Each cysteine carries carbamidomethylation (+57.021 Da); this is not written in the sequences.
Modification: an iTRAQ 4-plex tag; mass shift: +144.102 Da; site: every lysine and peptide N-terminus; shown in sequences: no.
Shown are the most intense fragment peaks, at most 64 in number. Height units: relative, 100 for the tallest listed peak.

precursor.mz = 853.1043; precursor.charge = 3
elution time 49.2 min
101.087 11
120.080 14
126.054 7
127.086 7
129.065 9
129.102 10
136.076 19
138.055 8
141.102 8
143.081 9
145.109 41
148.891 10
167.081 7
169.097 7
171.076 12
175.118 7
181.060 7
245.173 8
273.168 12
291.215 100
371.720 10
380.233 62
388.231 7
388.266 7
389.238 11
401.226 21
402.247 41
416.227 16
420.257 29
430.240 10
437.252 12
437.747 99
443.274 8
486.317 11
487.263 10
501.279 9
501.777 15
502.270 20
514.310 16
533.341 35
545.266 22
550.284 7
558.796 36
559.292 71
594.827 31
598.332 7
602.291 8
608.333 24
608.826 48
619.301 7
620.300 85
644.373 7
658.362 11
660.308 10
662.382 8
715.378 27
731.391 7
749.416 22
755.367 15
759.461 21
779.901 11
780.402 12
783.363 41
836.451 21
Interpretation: QVKDN[Deamidated]ENVVNEYSSELEK (35%); else QVKDNENVVN[Deamidated]EYSSELEK (30%); else QVKDNEN[Deamidated]VVNEYSSELEK (30%)
Taxon: Homo sapiens
Precursor neutral mass: 2556.291 Da
Assigned peaks, taking the likeliest candidate: 291.22 -> y_1, 420.26 -> y_2, 533.34 -> y_3, 662.38 -> y_4, 749.42 -> y_5, 836.45 -> y_6, 273.17 -> b_1, 759.46 -> b_4, 380.23 -> b_4++, 437.75 -> b_5++, 502.27 -> b_6++, 559.29 -> b_7++, 608.83 -> b_8++, 658.36 -> b_9++, 715.38 -> b_10++, 779.90 -> b_11++, 402.25 -> y_2-H2O, 644.37 -> y_4-H2O, 371.72 -> b_4-NH3++, 550.28 -> b_7-H2O++, 245.17 -> a_1, 388.23 -> internal KD, 136.08 -> Y immonium, 145.11 -> whole tag, 780.40 -> b_11++ 13C

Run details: The sample is from Homo sapiens. Conditions of this sample: material: brain vessel tissue; groups in itraq mix: control and three intracranial aneurysm subgroups (pooled). Cleavage enzyme: trypsin. MS2 spectra: HCD, acquired on LTQ Orbitrap.